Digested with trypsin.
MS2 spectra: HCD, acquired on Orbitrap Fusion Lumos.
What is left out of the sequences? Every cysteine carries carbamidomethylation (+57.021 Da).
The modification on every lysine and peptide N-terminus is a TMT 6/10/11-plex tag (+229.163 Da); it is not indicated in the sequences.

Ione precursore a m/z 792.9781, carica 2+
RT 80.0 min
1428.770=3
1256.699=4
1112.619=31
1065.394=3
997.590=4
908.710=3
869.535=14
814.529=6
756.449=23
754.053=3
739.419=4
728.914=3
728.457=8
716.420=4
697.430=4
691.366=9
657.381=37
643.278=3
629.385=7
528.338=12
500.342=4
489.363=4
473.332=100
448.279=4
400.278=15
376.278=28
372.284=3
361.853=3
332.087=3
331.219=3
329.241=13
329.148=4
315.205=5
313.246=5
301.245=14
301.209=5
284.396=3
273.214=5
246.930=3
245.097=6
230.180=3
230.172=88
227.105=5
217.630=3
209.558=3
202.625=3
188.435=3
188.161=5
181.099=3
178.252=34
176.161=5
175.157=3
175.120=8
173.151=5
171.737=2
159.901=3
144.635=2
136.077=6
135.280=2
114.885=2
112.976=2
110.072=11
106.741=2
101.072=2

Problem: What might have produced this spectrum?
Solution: VAQEVLQDPK
Est. probability: 99%
Alternatives: none close

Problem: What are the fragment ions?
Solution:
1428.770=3 n/a
1256.699=4 n/a
1112.619=31 b8
1065.394=3 n/a
997.590=4 b7
908.710=3 n/a
869.535=14 b6
814.529=6 n/a
756.449=23 b5
754.053=3 n/a
739.419=4 b5-NH3
728.914=3 n/a
728.457=8 a5
716.420=4 y4
697.430=4 n/a
691.366=9 n/a
657.381=37 b4
643.278=3 n/a
629.385=7 a4
528.338=12 b3
500.342=4 a3
489.363=4 n/a
473.332=100 y2
448.279=4 n/a
400.278=15 b2
376.278=28 y1
372.284=3 a2
361.853=3 n/a
332.087=3 n/a
331.219=3 n/a
329.241=13 b1
329.148=4 int. AQE
315.205=5 n/a
313.246=5 n/a
301.245=14 a1
301.209=5 n/a
284.396=3 n/a
273.214=5 n/a
246.930=3 n/a
245.097=6 n/a
230.180=3 n/a
230.172=88 tag ion
227.105=5 n/a
217.630=3 n/a
209.558=3 n/a
202.625=3 n/a
188.435=3 n/a
188.161=5 n/a
181.099=3 n/a
178.252=34 n/a
176.161=5 n/a
175.157=3 n/a
175.120=8 n/a
173.151=5 n/a
171.737=2 n/a
159.901=3 n/a
144.635=2 n/a
136.077=6 n/a
135.280=2 n/a
114.885=2 n/a
112.976=2 n/a
110.072=11 n/a
106.741=2 n/a
101.072=2 imm. Q

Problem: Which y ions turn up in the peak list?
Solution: y1, y2 and y4.

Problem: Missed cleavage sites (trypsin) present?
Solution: Zero.